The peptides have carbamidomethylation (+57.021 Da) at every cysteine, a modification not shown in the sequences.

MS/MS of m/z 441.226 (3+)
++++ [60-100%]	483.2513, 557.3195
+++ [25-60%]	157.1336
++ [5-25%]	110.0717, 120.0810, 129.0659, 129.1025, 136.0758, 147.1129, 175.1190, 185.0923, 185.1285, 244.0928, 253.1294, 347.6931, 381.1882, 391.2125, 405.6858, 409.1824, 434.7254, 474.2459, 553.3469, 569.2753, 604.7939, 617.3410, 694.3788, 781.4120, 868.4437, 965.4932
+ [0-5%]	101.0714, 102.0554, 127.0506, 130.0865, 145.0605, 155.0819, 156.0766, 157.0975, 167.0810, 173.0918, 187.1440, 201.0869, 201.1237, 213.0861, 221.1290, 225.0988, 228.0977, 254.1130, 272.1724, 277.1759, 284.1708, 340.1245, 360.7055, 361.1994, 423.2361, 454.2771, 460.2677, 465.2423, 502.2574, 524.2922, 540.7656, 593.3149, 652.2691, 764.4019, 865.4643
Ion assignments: 175.1190 -> y1, 361.1994 -> y2, 460.2677 -> y3, 557.3195 -> y4, 694.3788 -> y5, 347.6931 -> y5^2, 781.4120 -> y6, 391.2125 -> y6^2, 868.4437 -> y7, 434.7254 -> y7^2, 965.4932 -> y8, 483.2513 -> y8^2, 540.7656 -> y9^2, 569.2753 -> y10^2, 604.7939 -> y11^2, 185.1285 -> b2, 474.2459 -> y8-H2O^2, 157.1336 -> a2, 101.0714 -> AG-CO internal, 129.0659 -> AG internal, 157.0975 -> PS-CO internal, 167.0810 -> PS-H2O internal, 185.0923 -> PS internal, 213.0861 -> DP internal, 225.0988 -> SH internal, 244.0928 -> AGD internal, 409.1824 -> PSSH internal, 110.0717 -> H immonium
Call: IAGDPSSHPVWR 0.99
Mods: none | Chemical formula: C59H88N18O17 | Calculated mass: 1320.6575 Da | Matched intensity: 72% | Cleavages seen: 11 of 11 | From protein: Dihydroorotase (F7D13_10965, A0ABX6EJD7) | Protein positions: 196-207 | Observed mass: 1320.656 Da | Stretches of unproven order: none

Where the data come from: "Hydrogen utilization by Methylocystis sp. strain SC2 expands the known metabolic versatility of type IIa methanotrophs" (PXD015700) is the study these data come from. The analysed material came from Methylocystis hydrogenophila. Experimental condition: strain: SC2; material: cells. Enzyme used for proteolysis: trypsin. Instrument = Q Exactive.